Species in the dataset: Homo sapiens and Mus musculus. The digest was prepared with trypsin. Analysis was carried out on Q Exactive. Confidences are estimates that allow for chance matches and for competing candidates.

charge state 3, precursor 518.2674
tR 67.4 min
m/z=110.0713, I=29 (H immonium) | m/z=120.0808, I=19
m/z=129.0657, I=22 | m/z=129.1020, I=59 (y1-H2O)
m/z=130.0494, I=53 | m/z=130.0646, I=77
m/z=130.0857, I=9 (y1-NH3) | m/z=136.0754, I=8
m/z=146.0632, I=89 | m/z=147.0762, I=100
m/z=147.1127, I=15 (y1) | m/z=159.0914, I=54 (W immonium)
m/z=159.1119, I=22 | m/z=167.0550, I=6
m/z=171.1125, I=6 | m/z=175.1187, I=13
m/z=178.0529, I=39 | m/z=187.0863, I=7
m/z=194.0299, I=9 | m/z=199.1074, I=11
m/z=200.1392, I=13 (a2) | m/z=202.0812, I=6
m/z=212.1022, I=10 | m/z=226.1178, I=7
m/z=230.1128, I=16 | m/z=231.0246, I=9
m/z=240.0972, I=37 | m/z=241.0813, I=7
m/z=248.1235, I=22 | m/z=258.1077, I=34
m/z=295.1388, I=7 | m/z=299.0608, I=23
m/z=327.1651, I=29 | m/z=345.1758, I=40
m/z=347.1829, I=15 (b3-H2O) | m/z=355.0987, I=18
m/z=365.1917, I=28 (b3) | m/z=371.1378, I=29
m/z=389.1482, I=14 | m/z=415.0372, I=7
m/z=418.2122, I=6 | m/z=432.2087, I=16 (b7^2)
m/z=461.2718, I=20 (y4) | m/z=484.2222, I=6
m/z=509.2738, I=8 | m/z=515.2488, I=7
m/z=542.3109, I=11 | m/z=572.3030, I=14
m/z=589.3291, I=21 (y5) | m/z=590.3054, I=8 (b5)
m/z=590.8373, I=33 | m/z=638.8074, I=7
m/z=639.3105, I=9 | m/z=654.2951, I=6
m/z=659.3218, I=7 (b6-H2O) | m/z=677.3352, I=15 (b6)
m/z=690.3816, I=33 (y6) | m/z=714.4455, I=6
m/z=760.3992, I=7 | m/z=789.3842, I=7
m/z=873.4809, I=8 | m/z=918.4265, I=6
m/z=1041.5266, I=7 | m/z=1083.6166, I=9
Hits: {"NLHPQSWTQSNIK": 0.99}
Modifications: none; Elemental formula: C68H105N21O21; Theoretical neutral mass: 1551.7794 Da; Error: +0.6 ppm; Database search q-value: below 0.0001; Protein: Leucine--tRNA ligase, mitochondrial (LARS2, Q15031)